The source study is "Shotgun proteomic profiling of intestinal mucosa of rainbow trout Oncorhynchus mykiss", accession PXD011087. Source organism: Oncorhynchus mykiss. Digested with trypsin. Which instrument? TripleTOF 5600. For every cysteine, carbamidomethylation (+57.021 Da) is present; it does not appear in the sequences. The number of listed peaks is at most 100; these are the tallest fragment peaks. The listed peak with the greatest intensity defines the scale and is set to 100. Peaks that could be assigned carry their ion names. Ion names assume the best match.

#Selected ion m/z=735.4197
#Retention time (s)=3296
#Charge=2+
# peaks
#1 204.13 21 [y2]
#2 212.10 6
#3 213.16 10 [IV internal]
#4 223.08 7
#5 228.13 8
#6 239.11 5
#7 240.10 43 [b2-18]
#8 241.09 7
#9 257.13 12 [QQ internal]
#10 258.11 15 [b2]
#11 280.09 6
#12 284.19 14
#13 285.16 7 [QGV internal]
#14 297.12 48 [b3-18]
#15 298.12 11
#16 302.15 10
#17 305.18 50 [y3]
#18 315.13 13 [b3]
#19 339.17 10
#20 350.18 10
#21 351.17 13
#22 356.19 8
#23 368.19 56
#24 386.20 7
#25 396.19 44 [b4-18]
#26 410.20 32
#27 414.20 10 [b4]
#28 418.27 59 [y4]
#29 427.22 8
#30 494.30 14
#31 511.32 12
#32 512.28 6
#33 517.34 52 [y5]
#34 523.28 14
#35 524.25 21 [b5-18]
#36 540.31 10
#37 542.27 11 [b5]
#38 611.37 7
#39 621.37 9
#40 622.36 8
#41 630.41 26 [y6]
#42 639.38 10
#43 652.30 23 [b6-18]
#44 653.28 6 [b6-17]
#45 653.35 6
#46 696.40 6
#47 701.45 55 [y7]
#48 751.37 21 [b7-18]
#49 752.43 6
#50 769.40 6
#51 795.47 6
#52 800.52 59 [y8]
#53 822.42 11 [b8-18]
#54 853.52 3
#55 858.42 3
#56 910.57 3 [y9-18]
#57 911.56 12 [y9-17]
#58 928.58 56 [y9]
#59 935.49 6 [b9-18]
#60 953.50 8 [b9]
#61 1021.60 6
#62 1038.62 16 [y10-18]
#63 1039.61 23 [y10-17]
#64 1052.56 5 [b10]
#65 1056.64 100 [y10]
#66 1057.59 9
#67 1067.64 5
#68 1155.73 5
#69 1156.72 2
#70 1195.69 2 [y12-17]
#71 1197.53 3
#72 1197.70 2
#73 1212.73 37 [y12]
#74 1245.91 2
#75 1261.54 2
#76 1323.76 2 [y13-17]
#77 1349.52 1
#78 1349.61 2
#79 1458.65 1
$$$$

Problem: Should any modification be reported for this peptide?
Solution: None to report.

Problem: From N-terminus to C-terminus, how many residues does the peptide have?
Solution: A total of 14 residues.

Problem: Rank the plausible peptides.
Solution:
#1 EQGVQQVAIVITGK: 99%

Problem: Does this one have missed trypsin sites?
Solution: None.

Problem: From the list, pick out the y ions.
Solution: y2, y3, y4, y5, y6, y7, y8, y9, y10 and y12.

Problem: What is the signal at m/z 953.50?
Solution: The identity of the m/z 953.50 peak is b9: the first 9 residues (EQGVQQVAI), charge 1+.

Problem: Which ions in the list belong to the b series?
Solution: b2, b3, b4, b5, b9 and b10.